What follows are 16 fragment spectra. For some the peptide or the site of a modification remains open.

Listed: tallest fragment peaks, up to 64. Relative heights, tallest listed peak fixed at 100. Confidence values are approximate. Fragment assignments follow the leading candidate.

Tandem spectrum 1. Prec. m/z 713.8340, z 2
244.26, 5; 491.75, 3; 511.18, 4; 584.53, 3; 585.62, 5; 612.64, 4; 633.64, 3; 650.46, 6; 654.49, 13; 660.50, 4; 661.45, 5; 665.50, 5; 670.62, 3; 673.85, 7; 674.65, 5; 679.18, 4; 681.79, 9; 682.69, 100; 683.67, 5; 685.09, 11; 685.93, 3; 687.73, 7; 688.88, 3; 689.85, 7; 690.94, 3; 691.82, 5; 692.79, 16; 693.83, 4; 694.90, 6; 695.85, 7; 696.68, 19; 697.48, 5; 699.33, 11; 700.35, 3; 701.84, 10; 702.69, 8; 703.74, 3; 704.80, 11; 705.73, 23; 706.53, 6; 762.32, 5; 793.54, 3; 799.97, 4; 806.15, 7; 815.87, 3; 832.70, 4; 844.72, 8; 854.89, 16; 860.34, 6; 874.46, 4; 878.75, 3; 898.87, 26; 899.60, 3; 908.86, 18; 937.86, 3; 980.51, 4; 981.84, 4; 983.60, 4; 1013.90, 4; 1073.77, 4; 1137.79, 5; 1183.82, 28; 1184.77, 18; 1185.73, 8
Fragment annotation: none made
Suggested sequence: not identified
Precursor neutral mass: 1425.653 Da

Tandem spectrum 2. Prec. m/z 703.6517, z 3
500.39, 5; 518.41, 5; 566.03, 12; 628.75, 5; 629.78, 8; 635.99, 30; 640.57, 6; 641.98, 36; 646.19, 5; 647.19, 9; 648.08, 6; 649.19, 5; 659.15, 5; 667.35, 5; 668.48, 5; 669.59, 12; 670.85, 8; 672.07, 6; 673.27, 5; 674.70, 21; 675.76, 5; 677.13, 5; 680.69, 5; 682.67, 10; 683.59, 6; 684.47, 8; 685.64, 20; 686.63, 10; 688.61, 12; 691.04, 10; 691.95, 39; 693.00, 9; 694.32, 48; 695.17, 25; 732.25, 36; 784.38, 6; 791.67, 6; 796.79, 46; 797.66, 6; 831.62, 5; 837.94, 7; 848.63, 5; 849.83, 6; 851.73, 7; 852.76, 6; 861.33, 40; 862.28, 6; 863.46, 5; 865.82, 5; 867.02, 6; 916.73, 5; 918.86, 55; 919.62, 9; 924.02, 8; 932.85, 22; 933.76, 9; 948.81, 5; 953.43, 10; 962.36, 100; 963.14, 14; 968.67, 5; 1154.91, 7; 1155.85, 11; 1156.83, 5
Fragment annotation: y(6) 688.61, y(13)^2+ 674.70, y(14)^2+ 732.25, y(15)^2+ 796.79, y(16)^2+ 861.33, y(17)^2+ 918.86, y(18)^2+ 962.36, y(18)^3+ 641.98, b(6) 647.19, b(13)^2+ 682.67
Suggested sequence: DASDEEDGGEIVFGGVNKDR, leaning, 65%
Precursor neutral mass: 2107.933 Da

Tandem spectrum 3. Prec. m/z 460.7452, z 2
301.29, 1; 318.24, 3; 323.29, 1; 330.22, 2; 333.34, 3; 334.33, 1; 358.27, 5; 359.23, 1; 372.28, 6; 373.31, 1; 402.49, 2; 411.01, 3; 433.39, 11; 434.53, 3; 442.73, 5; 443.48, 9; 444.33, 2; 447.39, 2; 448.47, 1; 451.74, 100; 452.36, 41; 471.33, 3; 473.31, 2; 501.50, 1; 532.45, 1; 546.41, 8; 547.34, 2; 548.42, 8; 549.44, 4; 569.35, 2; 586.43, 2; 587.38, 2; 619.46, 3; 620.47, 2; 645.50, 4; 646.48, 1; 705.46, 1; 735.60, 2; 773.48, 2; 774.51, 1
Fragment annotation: y(3) 318.24, y(4) 433.39, y(5) 546.41, y(6) 645.50, b(3)-17 358.27, b(4)-17 471.33, b(5)-17 586.43, prec-18^2+ 451.74, b(3)-17 isotope 359.23, y(4) isotope 434.53, y(5) isotope 547.34, y(6) isotope 646.48
Suggested sequence: QFVIDGNK, leaning, 75%
Precursor neutral mass: 919.476 Da

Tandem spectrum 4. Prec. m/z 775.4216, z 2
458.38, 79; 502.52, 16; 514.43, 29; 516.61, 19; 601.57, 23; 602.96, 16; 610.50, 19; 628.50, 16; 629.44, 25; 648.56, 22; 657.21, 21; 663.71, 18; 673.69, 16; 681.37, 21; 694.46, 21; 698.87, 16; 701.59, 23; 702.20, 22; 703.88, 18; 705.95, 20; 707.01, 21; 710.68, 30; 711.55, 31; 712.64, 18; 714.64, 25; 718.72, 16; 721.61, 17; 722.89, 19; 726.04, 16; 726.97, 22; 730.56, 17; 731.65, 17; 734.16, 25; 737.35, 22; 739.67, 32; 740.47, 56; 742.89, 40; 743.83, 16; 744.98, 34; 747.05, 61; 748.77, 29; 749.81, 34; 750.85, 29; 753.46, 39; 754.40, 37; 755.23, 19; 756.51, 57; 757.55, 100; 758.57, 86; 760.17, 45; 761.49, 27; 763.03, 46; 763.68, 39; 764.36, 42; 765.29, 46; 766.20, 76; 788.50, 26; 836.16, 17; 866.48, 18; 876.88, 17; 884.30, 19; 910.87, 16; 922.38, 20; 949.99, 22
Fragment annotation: none made
Suggested sequence: unassigned
Precursor neutral mass: 1548.829 Da

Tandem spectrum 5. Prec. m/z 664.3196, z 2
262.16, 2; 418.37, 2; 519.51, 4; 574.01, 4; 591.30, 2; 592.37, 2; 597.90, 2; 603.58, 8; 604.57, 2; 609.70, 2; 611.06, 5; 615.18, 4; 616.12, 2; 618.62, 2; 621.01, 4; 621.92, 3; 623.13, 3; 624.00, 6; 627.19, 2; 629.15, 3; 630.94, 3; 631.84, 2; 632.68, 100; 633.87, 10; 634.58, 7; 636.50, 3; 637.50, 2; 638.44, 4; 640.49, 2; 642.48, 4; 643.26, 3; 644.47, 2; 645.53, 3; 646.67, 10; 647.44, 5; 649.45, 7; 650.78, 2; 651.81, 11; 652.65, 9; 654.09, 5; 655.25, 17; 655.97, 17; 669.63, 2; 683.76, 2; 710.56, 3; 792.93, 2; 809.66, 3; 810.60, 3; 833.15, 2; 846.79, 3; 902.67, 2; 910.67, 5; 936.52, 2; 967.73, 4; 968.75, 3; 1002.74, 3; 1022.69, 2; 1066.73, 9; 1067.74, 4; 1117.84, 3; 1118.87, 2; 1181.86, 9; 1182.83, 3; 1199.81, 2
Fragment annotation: y(5) 519.51, b(6) 710.56, b(7) 809.66, b(8) 910.67, b(9) 967.73, b(10) 1066.73, b(11) 1181.86, prec-18^2+ 655.25, b(9) isotope 968.75, b(10) isotope 1067.74, b(11) isotope 1182.83
Suggested sequence: RGGYM[+15.9949]EVTGVDK, leaning, 65%
Precursor neutral mass: 1326.625 Da

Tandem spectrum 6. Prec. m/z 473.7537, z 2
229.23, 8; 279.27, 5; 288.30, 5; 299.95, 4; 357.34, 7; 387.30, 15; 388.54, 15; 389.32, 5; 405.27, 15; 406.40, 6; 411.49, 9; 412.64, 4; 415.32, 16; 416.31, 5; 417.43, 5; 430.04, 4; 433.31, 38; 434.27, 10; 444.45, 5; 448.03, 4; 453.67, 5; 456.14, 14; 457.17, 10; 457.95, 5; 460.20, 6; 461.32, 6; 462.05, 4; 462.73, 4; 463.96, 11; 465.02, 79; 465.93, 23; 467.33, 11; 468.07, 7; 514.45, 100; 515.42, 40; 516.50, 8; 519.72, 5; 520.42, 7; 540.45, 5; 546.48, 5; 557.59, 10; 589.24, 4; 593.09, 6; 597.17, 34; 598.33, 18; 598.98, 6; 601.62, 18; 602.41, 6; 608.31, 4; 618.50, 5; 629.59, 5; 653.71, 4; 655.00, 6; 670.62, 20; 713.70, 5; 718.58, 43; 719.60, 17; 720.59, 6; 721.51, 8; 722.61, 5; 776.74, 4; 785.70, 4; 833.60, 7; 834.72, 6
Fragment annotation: y(2) 288.30, y(4) 514.45, y(6) 718.58, y(7) 833.60, b(2) 229.23, b(4) 433.31, b(4)-18 415.32, a(4) 405.27, prec-18^2+ 465.02, b(4)-18 isotope 416.31, b(4) isotope 434.27, y(4) isotope 515.42, y(6) isotope 719.60
Suggested sequence: LDGFPELR, tentative, 60%
Precursor neutral mass: 945.493 Da

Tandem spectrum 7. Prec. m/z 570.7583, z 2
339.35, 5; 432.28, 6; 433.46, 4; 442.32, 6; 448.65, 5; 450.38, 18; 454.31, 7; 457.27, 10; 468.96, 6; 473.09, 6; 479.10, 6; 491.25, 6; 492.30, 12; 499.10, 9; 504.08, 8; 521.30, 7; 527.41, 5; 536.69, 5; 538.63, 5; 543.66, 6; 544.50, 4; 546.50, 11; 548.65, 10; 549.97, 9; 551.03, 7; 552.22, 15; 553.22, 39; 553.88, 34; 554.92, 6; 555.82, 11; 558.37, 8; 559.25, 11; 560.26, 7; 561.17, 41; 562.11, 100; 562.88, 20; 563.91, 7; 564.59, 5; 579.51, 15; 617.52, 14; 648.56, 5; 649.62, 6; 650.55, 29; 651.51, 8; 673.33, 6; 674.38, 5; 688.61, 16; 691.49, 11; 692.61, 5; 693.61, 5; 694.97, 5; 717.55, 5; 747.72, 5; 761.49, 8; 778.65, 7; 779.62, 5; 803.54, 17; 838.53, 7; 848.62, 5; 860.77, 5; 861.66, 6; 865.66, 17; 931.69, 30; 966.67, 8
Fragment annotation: y(3) 450.38, y(4) 579.51, y(5) 650.55, y(6) 778.65, y(7) 865.66, y(8)^2+ 499.10, b(7) 691.49, b(8) 838.53, b(9) 966.67, y(7)-17 848.62, prec-18^2+ 562.11, y(5) isotope 651.51, b(7) isotope 692.61
Suggested sequence: GSMSQAEFQR, confident, 98%
Chemical formula: C46H73N15O17S
Precursor neutral mass: 1139.502 Da
Order not fixed by the main ion series: G1-S2

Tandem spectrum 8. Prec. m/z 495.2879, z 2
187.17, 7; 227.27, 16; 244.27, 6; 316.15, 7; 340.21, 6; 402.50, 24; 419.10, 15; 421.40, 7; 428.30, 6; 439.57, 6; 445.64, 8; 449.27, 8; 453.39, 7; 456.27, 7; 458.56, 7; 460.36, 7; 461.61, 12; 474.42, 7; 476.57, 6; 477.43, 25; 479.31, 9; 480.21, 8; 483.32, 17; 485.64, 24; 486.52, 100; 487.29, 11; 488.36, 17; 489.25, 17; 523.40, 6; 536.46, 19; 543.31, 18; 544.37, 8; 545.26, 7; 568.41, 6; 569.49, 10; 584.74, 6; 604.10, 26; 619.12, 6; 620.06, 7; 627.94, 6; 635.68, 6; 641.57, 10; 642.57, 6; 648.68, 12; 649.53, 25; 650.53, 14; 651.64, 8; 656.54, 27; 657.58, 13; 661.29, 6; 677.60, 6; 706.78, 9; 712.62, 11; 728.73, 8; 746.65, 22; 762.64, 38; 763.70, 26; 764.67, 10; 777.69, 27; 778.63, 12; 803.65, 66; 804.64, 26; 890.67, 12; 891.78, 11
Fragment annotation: y(2) 244.27, y(6) 656.54, y(7) 803.65, y(7)^2+ 402.50, y(8) 890.67, b(2) 187.17, b(7) 746.65, y(2)-17 227.27, prec-18^2+ 486.52, y(6) isotope 657.58, y(7) isotope 804.64
Suggested sequence: VSFIDAIPK, fairly confident, 90%
Chemical formula: C47H76N10O13
Precursor neutral mass: 988.561 Da
Order not fixed by the main ion series: I4-I7, P8-K9

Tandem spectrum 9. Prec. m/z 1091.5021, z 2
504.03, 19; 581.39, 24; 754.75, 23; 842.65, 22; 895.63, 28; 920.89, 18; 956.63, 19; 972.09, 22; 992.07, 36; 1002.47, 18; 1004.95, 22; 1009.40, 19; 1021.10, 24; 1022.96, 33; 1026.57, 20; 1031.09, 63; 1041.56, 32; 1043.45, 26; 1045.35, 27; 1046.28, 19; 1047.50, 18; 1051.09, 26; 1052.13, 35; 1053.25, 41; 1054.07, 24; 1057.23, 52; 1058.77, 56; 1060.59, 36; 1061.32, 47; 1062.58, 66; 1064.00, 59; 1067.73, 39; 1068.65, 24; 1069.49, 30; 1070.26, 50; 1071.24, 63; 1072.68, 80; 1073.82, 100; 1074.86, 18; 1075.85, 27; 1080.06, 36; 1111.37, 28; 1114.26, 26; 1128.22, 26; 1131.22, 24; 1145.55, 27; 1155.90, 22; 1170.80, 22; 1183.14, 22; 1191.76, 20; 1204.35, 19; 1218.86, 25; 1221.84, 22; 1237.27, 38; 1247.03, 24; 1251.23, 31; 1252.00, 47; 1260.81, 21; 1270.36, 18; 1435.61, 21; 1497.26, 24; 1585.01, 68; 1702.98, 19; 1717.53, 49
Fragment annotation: none made
Suggested sequence: not identified
Precursor neutral mass: 2180.990 Da

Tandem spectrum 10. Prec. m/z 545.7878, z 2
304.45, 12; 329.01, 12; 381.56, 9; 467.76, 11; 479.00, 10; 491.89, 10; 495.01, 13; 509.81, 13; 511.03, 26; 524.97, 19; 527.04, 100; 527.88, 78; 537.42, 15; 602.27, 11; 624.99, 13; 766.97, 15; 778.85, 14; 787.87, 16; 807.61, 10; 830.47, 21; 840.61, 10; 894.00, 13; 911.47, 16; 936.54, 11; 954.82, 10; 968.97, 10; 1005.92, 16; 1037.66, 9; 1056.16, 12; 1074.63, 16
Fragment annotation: none made
Suggested sequence: not identified
Precursor neutral mass: 1089.561 Da

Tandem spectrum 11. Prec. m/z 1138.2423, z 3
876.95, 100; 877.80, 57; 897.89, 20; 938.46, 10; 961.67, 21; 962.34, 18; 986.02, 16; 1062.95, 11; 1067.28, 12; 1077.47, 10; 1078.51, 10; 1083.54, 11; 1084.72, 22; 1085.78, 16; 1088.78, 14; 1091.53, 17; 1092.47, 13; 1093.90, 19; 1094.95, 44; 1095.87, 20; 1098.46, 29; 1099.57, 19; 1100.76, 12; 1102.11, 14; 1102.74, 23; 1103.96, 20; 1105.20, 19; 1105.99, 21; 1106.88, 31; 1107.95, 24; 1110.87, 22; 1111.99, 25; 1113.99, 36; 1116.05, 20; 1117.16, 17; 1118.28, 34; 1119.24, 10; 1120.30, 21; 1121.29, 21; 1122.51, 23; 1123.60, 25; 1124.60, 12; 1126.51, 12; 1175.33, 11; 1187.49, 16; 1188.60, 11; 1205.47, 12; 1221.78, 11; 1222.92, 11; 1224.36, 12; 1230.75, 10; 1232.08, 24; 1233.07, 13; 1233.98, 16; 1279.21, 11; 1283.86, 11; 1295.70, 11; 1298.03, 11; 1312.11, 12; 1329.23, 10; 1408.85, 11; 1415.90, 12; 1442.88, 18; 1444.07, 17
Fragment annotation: none made
Suggested sequence: none found
Precursor neutral mass: 3411.705 Da

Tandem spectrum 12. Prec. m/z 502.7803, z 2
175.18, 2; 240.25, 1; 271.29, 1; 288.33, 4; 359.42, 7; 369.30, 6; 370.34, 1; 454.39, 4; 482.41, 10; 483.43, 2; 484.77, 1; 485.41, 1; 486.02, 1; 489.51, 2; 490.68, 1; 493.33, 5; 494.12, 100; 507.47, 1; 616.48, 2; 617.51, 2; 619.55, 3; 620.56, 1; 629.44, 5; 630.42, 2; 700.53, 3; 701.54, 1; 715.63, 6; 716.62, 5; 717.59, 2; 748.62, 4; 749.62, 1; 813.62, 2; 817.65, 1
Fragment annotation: y(2) 288.33, y(3) 359.42, y(5) 619.55, y(6) 748.62, b(3)-17 369.30, b(4)-17 482.41, b(5)-17 629.44, b(6)-17 700.53, prec-18^2+ 494.12, b(3)-17 isotope 370.34, b(4)-17 isotope 483.43, y(5) isotope 620.56, b(5)-17 isotope 630.42, b(6)-17 isotope 701.54, y(6) isotope 749.62
Suggested sequence: QQEIFALR, fairly confident, 85%
Chemical formula: C45H73N13O13
Precursor neutral mass: 1003.546 Da
Order not fixed by the main ion series: I4-F5, L7-R8

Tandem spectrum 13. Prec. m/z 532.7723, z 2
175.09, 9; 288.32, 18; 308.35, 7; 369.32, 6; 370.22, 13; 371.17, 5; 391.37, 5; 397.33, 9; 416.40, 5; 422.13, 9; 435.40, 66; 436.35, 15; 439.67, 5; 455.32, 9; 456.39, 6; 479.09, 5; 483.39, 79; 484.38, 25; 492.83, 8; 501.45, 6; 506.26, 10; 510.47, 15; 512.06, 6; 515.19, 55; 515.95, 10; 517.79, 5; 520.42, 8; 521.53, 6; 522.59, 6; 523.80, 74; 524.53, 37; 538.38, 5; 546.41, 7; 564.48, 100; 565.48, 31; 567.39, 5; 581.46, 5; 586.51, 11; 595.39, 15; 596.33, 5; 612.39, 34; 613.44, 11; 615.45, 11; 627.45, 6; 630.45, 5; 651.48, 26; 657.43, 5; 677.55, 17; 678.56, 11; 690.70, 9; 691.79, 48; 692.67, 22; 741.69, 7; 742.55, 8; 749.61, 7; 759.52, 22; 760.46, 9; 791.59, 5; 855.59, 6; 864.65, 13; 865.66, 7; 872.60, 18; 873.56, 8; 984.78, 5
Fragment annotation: y(1) 175.09, y(2) 288.32, y(3) 435.40, y(4) 564.48, y(5) 677.55, y(6) 791.59, b(5) 501.45, b(6) 630.45, y(4)-18 546.41, b(4)-18 370.22, b(5)-18 483.39, b(6)-18 612.39, b(7)-18 759.52, b(8)-18 872.60, prec-18^2+ 523.80, y(3) isotope 436.35, b(5)-18 isotope 484.38, y(4) isotope 565.48, b(6)-18 isotope 613.44, b(8)-18 isotope 873.56
Suggested sequence: EGSNLEFLR, confident, 99%
Chemical formula: C46H73N13O16
Precursor neutral mass: 1063.530 Da
Order not fixed by the main ion series: E1-S3

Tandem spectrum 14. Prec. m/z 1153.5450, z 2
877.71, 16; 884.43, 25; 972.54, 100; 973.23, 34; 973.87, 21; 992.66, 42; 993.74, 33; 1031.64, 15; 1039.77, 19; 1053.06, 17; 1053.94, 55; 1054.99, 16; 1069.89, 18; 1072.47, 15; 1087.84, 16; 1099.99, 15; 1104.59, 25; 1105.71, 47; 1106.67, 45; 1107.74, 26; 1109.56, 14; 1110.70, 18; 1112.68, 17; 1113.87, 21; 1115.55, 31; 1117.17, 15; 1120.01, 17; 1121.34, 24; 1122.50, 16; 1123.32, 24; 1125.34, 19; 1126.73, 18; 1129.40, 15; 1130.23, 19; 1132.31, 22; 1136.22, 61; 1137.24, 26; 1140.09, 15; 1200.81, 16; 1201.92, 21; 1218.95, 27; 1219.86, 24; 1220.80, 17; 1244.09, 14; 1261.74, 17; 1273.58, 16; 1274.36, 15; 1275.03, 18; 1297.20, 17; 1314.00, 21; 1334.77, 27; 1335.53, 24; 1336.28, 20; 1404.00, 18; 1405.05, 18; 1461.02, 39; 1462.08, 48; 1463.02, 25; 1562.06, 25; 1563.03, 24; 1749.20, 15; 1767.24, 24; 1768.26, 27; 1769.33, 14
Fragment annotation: none made
Suggested sequence: not identified
Precursor neutral mass: 2305.075 Da

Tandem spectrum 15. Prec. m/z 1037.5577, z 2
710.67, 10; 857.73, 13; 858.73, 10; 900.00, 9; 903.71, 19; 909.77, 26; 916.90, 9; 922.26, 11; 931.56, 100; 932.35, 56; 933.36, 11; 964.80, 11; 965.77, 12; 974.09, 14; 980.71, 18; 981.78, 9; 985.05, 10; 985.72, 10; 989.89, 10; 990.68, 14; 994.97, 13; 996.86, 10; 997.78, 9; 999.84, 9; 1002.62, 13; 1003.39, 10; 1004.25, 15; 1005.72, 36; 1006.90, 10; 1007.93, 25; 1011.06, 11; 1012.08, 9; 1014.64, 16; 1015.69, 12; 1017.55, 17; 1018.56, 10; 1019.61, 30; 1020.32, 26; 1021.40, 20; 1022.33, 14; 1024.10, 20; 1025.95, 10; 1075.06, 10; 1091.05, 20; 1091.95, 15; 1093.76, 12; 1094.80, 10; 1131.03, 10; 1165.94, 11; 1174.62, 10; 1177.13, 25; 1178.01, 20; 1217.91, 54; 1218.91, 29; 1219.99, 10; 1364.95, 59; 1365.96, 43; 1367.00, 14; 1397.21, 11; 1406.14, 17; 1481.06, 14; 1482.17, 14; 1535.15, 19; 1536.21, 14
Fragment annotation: y(11) 1217.91, y(12) 1364.95, y(14) 1535.15, b(8) 710.67, b(9) 857.73, y(11) isotope 1218.91, y(12) isotope 1365.96, y(14) isotope 1536.21
Suggested sequence: VNAIAAGIFPSEITDSLLDK, doubtful, 25%
Precursor neutral mass: 2073.101 Da

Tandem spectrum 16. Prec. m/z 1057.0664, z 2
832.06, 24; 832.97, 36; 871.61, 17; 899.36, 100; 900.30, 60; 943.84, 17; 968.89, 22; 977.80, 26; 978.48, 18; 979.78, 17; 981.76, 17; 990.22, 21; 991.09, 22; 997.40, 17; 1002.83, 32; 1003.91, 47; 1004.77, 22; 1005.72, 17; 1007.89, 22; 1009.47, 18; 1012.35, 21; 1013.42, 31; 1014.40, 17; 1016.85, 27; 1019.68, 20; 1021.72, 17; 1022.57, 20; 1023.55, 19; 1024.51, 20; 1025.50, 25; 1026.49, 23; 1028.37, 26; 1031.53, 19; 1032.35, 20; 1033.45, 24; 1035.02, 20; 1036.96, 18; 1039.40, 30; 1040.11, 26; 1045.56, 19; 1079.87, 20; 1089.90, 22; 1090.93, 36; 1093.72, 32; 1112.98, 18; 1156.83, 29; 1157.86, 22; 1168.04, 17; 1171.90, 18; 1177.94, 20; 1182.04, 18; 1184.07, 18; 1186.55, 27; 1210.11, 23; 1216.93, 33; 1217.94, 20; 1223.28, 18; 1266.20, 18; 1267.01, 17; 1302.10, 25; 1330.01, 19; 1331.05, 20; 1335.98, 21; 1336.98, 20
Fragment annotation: y(10) 1216.93, y(10) isotope 1217.94
Suggested sequence: NDLAITGVLHSVDQYLNIK, doubtful, 20% / IGDDLRYGNGRPRLGPLPF, doubtful, 5%
Different peptides fit this precursor.
Precursor neutral mass: 2112.118 Da

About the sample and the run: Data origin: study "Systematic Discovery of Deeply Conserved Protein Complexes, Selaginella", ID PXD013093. Sample origin: Selaginella moellendorffii. The proteins were cleaved with trypsin. The instrument was Orbitrap Fusion Lumos. Fragment m/z values are accurate only to about 0.5.